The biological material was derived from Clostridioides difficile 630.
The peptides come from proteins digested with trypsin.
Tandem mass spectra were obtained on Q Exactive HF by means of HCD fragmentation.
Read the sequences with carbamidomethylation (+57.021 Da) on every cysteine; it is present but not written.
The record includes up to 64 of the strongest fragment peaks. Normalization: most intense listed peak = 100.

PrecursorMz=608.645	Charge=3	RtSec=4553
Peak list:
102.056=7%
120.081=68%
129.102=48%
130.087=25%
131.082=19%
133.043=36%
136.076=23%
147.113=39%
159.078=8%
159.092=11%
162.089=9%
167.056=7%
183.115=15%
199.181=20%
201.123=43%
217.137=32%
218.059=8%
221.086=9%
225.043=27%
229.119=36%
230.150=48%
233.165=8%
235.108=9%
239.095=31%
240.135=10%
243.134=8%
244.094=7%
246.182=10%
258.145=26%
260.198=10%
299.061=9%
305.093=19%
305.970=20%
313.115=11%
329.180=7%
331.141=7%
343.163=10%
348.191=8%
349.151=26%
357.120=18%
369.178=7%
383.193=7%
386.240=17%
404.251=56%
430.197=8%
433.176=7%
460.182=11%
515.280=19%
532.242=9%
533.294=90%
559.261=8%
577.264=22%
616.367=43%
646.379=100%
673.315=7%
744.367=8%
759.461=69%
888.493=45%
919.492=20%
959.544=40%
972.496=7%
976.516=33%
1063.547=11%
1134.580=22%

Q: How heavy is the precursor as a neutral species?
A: Result 1822.913 Da; calc: (m/z − 1.00728) × 3.

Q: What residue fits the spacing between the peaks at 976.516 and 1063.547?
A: A difference of 87.031 is observed; it matches serine (S), residue mass 87.032.

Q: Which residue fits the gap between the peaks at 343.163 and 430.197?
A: The gap amounts to 87.034; the matching residue is serine (S) at residue mass 87.032.

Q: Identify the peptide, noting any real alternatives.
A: VENSFIASGCLIEGTVK
Confidence in the match: firm

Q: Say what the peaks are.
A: 102.056 = Imm-E, 120.081 = Imm-F, 129.102 = y1-H2O, 130.087 = y1-NH3, 131.082 = int. AS-CO, 133.043 = Imm-C(cam), 147.113 = y1, 159.078 = int. AS, 201.123 = a2, 218.059 = int. GC, 229.119 = b2, 235.108 = int. SF, 243.134 = int. IE, 244.094 = int. EN, 246.182 = y2, 258.145 = y5-H2O++, 305.093 = int. SGC, 331.141 = int. NSF-H2O, 343.163 = b3, 348.191 = int. SFI, 349.151 = int. NSF, 386.240 = y4-H2O, 404.251 = y4, 430.197 = b4, 515.280 = y5-H2O, 533.294 = y5, 577.264 = b5, 646.379 = y6, 673.315 = b6-NH3, 759.461 = y7, 919.492 = y8, 976.516 = y9, 1063.547 = y10, 1134.580 = y11

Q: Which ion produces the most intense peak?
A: m/z 646.379 is identified as y6, representing the last 6 residues (IEGTVK), charge 1+.

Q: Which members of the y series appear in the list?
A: y1, y2, y4, y5, y6, y7, y8, y9, y10 and y11.